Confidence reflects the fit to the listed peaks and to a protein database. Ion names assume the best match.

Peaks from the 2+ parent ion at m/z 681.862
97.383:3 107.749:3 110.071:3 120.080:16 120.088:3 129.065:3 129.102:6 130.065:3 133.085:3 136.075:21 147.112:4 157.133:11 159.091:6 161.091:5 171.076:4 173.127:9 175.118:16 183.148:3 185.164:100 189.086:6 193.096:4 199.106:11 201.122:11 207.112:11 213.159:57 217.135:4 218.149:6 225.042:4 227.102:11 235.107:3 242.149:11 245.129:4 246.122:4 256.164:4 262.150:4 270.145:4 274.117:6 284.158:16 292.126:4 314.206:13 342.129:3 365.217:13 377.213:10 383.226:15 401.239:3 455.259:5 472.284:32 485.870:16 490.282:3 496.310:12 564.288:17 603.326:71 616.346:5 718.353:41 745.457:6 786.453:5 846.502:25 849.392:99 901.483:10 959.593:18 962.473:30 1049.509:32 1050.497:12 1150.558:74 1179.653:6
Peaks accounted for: y1 (175.118), y2 (262.150), y4 (472.284), y5 (603.326), y6 (718.353), y7 (849.392), y8 (962.473), y9 (1049.509), y10 (1150.558), b2 (213.159), b3 (314.206), b4 (401.239), y4-NH3 (455.259), b4-H2O (383.226), b5-H2O (496.310), a2 (185.164), internal TS-CO (161.091), internal TS-H2O (171.076), internal VT-CO (173.127), internal TS (189.086), internal VT (201.122), internal IM-CO (217.135), internal IM (245.129)
Peptide call: LVTSIMDMPISR
Est. probability: 0.99
PTMs: none; Chemical formula: C58H103N15O18S2; Calculated mass: 1361.7047 Da; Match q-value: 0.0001; Source protein: Sorting nexin MVP1 (MVP1, P40959); Species: Saccharomyces cerevisiae; Residues whose order the peaks leave open: L1-V2, P9-I10

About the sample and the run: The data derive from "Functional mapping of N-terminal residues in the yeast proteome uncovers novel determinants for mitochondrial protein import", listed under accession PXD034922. organism=Saccharomyces cerevisiae. The digesting enzyme was trypsin. Acquired on Q Exactive with HCD.